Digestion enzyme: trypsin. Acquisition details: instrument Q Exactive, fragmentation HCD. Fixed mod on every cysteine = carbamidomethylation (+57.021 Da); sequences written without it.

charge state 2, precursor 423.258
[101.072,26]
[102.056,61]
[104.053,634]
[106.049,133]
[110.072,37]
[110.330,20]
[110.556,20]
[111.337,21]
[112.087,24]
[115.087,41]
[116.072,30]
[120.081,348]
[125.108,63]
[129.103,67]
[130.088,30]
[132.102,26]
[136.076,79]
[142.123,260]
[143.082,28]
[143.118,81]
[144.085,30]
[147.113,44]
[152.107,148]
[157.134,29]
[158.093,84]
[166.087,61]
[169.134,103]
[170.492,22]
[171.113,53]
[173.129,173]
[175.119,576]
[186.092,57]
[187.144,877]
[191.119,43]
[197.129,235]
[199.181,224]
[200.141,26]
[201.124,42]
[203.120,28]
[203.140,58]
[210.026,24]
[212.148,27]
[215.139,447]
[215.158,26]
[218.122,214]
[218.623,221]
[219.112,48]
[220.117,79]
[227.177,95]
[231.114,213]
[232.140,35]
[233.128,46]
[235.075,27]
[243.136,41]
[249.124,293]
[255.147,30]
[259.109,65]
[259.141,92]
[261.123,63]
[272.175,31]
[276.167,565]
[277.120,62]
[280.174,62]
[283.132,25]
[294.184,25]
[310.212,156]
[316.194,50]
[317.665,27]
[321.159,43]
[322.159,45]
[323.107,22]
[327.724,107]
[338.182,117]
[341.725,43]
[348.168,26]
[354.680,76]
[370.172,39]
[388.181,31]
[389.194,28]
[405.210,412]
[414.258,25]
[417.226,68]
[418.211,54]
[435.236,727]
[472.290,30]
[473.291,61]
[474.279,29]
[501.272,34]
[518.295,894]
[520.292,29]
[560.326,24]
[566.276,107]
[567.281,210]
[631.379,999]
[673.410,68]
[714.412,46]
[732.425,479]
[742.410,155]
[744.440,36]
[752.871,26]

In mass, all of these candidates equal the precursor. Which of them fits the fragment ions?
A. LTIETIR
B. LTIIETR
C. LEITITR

Answer: B, LTIIETR. b and y ions with a match: 6 for A, 8 for B and 4 for C.

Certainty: 99%
Peaks accounted for:
631.379: y5
518.295: y4
187.144: a2
175.119: y1
276.167: y2
732.425: y6
215.139: b2
405.210: y3
197.129: b2-18
199.181: int(II-28)
310.212: b3-18
227.177: int(II)
259.141: y2-17
158.093: y1-17
102.056: immonium E
316.194: y5^2
714.412: y6-18
243.136: int(IE)
501.272: y4-17
388.181: y3-17
414.258: prec-18^2
112.087: immonium R-17